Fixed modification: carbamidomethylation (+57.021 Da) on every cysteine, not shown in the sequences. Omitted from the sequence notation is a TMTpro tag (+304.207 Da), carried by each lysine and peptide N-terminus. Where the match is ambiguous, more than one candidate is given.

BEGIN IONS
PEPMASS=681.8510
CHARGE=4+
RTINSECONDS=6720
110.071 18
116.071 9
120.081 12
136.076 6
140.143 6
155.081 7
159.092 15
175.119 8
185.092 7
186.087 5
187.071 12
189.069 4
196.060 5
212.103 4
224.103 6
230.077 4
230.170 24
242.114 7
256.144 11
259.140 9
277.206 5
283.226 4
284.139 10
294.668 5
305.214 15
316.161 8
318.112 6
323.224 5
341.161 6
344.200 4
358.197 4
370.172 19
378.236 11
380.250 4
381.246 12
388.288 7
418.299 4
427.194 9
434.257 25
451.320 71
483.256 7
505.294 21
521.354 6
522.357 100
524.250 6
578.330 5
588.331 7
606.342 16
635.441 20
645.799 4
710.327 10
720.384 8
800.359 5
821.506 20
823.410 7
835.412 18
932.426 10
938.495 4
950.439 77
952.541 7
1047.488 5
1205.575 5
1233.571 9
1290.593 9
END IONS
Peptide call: EATNDDPWGPSGQLMGEIAK
Confidence: almost certain, 99%
Modifications: only the fixed ones; Formula: C106[13C]14H188N26[15N]4O39S; Calculated mass: 2723.3722 Da; Mass error: +1.0 ppm; Matched intensity: 71%; Bond coverage: 14 of 19; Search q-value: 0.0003; Protein: Clathrin interactor 1 (CLINT1, Q14677); Species: Homo sapiens; Measured neutral mass: 2723.375 Da; Order not shown by the fragments: P10-L14, G16-E17
Annotation: 155.081 (int(GP)), 159.092 (immonium W), 185.092 (int(PS)), 186.087 (int(GQ)), 187.071 (int(GE)), 189.069 (int(MG)), 224.103 (int(GPS-H2O)), 230.077 (int(ND)), 242.114 (int(GPS)), 256.144 (int(PW-CO)), 284.139 (int(PW)), 305.214 (whole tag), 318.112 (int(MGE)), 341.161 (int(PWG)), 370.172 (int(PSGQ)), 434.257 (b1), 451.320 (y1), 483.256 (int(PSGQL)), 505.294 (b2), 522.357 (y2), 588.331 (b3-H2O), 606.342 (b3), 635.441 (y3), 720.384 (b4), 821.506 (y5), 835.412 (b5), 932.426 (b6-H2O), 950.439 (b6), 952.541 (y6), 1047.488 (b7), 1205.575 (a8), 1233.571 (b8), 1290.593 (b9)

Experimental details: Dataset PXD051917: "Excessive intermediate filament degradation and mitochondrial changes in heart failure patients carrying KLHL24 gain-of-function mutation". The material is from Homo sapiens. Enzyme: trypsin. Data were collected with HCD fragmentation on Orbitrap Exploris 480.